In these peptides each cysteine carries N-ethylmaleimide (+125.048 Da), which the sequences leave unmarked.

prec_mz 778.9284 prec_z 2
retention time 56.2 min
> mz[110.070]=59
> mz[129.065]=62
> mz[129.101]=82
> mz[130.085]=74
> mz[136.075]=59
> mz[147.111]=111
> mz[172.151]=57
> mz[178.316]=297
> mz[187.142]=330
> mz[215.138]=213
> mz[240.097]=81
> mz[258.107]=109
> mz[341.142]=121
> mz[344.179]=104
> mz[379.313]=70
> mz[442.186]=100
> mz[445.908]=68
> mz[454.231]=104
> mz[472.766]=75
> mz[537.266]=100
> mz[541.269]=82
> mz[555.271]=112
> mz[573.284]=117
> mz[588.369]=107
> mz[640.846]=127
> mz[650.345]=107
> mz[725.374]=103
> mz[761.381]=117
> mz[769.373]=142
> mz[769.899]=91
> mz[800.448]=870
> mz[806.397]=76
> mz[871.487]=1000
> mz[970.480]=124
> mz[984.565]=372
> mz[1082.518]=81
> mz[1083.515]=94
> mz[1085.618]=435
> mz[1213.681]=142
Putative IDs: {"TLEQTIAPDTQVIK": "firm"}
Modifications: none | Calculated monoisotopic mass: 1555.8457 Da | Bonds covered: 8 of 13 | Measured neutral mass: 1555.842 Da | Cleavage: one end was not made by the enzyme
Peaks accounted for: 871.49 = y8 | 800.45 = y7 | 1085.62 = y10 | 984.57 = y9 | 187.14 = a2 | 215.14 = b2 | 1213.68 = y11 | 573.28 = b5 | 555.27 = b5-H2O | 147.11 = y1 | 258.11 = EQ internal | 588.37 = y5 | 344.18 = b3 | 454.23 = b4-H2O | 129.10 = y1-H2O | 240.10 = EQ-H2O internal | 130.09 = y1-NH3

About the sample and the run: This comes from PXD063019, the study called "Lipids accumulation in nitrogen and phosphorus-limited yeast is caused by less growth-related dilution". Species in the dataset: Yarrowia lipolytica and Rhodotorula toruloides. Experimental condition: strain: IFO0880; material: cells; method: label-free data-dependent acquisition, Orbitrap Fusion Lumos. The peptides come from proteins digested with trypsin. The fragments were produced by HCD.